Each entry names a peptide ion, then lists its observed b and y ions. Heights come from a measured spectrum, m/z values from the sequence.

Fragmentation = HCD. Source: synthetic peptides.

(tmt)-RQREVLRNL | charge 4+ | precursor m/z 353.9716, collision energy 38
402.246 (100) <y3>; 267.163 (79) <b4+++>; 515.330 (62) <y4>; 506.317 (60) <b6++>; 258.169 (52) <y4++>;
337.880 (30) <b6+++>; 300.186 (29) <b5+++>; 449.775 (27) <b5++>; 224.149 (26) <b3+++>; 400.240 (22) <b4++>;
389.914 (21) <b7+++>; 193.639 (19) <b1++>; 335.719 (19) <b3++>; 132.102 (18) <y1>; 257.669 (18) <b2++>;
614.398 (18) <y5>; 450.275 (16) <y7++>; 514.330 (11) <b2>; 372.224 (10) <y6++>; 386.271 (10) <b1>;
743.441 (7) <y6>

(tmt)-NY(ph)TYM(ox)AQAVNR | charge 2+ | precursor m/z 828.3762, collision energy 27
175.119 (100) <y1>; 289.162 (75) <y2>; 459.267 (75) <y4>; 658.363 (60) <y6>; 344.213 (51) <b1>;
388.230 (51) <y3>; 851.354 (40) <b4>; 587.326 (35) <y5>; 1197.485 (33) <b7>; 1069.426 (29) <b6>;
587.243 (28) <b2>; 805.398 (27) <y7>; 688.290 (25) <b3>; 998.389 (23) <b5>; 1367.590 (23) <b9>;
1481.633 (23) <b10>; 1268.522 (20) <b8>; 1312.539 (17) <y10>

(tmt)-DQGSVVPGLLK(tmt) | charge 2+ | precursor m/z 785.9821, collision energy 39
756.518 (100) <y5>; 716.378 (59) <b5>; 815.446 (59) <b6>; 376.276 (44) <y1>; 617.309 (36) <b4>;
345.197 (33) <b1>; 489.360 (19) <y2>; 473.256 (13) <b2>; 855.586 (13) <y6>; 530.277 (10) <b3>;
659.465 (7) <y4>; 602.444 (5) <y3>; 969.520 (5) <b8>; 1082.604 (5) <b9>; 1098.708 (3) <y9>;
1195.688 (3) <b10>; 954.655 (2) <y7>; 1226.767 (2) <y10>; 1041.687 (1) <y8>

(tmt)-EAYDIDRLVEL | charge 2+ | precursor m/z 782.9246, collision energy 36
708.340 (100) <b4>; 857.509 (59) <y7>; 629.398 (53) <y5>; 359.213 (50) <b1>; 546.780 (44) <b7++>;
717.377 (38) <b10++>; 936.451 (38) <b6>; 1206.636 (29) <y10>; 430.250 (24) <b2>; 821.424 (24) <b5>;
652.856 (21) <b9++>; 744.425 (21) <y6>; 593.313 (15) <b3>; 603.322 (12) <b8++>; 972.536 (9) <y8>;
132.102 (6) <y1>; 360.213 (6) <y3>; 603.822 (6) <y10++>; 1135.599 (6) <y9>

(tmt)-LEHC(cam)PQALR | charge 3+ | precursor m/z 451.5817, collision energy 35
472.297 (100) <b2>; 584.352 (87) <y5>; 305.182 (40) <b3++>; 609.356 (40) <b3>; 292.679 (33) <y5++>;
175.119 (27) <y1>; 343.254 (20) <b1>; 359.240 (20) <y3>; 487.299 (20) <y4>; 385.197 (13) <b4++>;
744.382 (13) <y6>

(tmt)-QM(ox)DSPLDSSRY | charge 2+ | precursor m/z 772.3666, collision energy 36
740.357 (100) <y6>; 512.246 (48) <y4>; 924.442 (41) <y8>; 358.229 (16) <b1>; 837.410 (12) <y7>;
620.291 (7) <b3>; 707.323 (7) <b4>; 1032.487 (5) <b7>; 1039.469 (5) <y9>; 627.273 (3) <y5>;
314.140 (2) <y5++>; 338.182 (2) <y2>; 425.214 (2) <y3>; 505.264 (2) <b2>; 917.460 (2) <b6>;
182.081 (1) <y1>; 1186.505 (1) <y10>

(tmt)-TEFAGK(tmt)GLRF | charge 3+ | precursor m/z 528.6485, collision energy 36
575.337 (100) <b7++>; 631.879 (73) <b8++>; 460.260 (63) <b2>; 562.843 (53) <y8++>; 546.826 (51) <b6++>;
607.329 (48) <b3>; 627.364 (33) <y9++>; 489.308 (30) <y7++>; 166.086 (17) <y1>; 331.218 (14) <b1>;
492.293 (8) <y4>; 735.387 (8) <b5>; 906.572 (7) <y6>; 453.790 (6) <y6++>; 977.609 (5) <y7>;
322.187 (4) <y2>; 435.271 (3) <y3>

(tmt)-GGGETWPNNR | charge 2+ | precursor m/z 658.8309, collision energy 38
631.325 (100) <b5>; 817.404 (71) <b6>; 175.119 (70) <y1>; 530.277 (55) <b4>; 500.258 (49) <y4>;
787.385 (27) <y6>; 1142.543 (19) <b9>; 686.337 (18) <y5>; 287.192 (14) <b1>; 401.235 (11) <b3>;
289.162 (9) <y2>; 344.213 (9) <b2>; 1030.470 (9) <y9>; 1028.500 (7) <b8>; 916.427 (6) <y7>;
973.449 (5) <y8>; 403.205 (4) <y3>

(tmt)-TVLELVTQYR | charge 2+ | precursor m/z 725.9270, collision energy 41
672.413 (100) <b4>; 785.497 (66) <b5>; 331.218 (50) <b1>; 175.119 (46) <y1>; 430.286 (40) <b2>;
543.370 (30) <b3>; 779.441 (29) <y6>; 1021.568 (21) <y8>; 884.565 (20) <b6>; 1120.636 (19) <y9>;
908.484 (16) <y7>; 567.289 (12) <y4>; 338.182 (10) <y2>; 666.357 (10) <y5>; 985.613 (7) <b7>;
466.241 (6) <y3>; 1113.672 (1) <b8>

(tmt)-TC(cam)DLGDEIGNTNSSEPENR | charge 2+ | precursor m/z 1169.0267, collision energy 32
606.275 (100) <b3>; 515.257 (84) <y4>; 891.408 (74) <b6>; 289.162 (32) <y2>; 1020.451 (29) <b7>;
1446.646 (22) <y13>; 1133.535 (21) <b8>; 1204.519 (20) <y11>; 719.360 (17) <b4>; 175.119 (16) <y1>;
331.218 (16) <b1>; 1147.497 (16) <y10>; 1317.603 (12) <y12>; 818.364 (11) <y7>; 731.332 (8) <y6>;
776.381 (7) <b5>; 1033.454 (7) <y9>; 1731.778 (7) <y16>; 491.249 (6) <b2>; 644.300 (6) <y5>;
932.407 (6) <y8>; 1304.599 (6) <b10>; 1822.796 (5) <b15>; 1190.556 (4) <b9>; 1618.694 (4) <y15>;
418.204 (3) <y3>